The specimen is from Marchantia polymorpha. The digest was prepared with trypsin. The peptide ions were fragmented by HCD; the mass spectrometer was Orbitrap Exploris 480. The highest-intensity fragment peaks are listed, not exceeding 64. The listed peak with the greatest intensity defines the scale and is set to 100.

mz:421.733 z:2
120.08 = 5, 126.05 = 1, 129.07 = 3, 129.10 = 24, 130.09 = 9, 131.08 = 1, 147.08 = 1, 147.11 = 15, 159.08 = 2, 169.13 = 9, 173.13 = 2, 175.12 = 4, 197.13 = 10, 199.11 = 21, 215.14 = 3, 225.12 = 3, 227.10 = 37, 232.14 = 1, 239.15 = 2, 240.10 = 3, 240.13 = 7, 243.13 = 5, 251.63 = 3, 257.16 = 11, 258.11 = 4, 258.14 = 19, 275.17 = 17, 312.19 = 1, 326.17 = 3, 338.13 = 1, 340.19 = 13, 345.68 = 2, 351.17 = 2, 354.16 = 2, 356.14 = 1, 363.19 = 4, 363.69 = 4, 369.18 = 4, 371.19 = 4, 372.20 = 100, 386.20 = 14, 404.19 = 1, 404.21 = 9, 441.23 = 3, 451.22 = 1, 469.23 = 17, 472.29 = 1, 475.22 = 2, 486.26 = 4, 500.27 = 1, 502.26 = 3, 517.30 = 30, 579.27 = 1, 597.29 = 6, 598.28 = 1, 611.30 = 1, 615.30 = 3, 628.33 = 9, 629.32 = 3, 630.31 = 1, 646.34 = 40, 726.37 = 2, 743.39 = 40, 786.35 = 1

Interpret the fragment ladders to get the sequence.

Neutral precursor mass: 841.451 Da, from m/z 421.733 at charge 2+.

The y series goes from the C-terminus, and its starting value is water plus a proton (19.018):
y1 147.11: +128.09 = K
y2 275.17: +128.06 = Q
y3 404.21: +129.04 = E
y4 517.30: +113.09 = L/I
y5 646.34: +129.04 = E
y6 743.39: +97.05 = P
What is left from the last y ion to MH+: 99.07 = V

The b ions, taken from the N-terminus, build up from a proton (1.007):
b2 197.13: +196.12 = a gap, perhaps P + V
b3 326.17: +129.04 = E

The spectrum matches VPEIEQK, whose calculated mass is 841.455 Da. Caveat: nothing in these steps tells L from I.

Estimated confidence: very high
Peak annotations: y1 at 147.11, y2 at 275.17, y3 at 404.21, y4 at 517.30, y5 at 646.34, y6 at 743.39, y6++ at 372.20, b2 at 197.13, b3 at 326.17, y1-H2O at 129.10, y1-NH3 at 130.09, y2-H2O at 257.16, y2-NH3 at 258.14, y3-H2O at 386.20, y4-NH3 at 500.27, y5-H2O at 628.33, y6-NH3 at 726.37, y6-H2O++ at 363.19, y6-NH3++ at 363.69, a2 at 169.13, internal-PE-CO at 199.11, internal-EI-CO at 215.14, internal-EI-H2O at 225.12, internal-PE at 227.10, internal-EQ-H2O at 240.10, internal-EI at 243.13, internal-EQ at 258.11, internal-PEI at 340.19, internal-IEQ at 371.19, internal-PEIE at 469.23, internal-PEIEQ at 597.29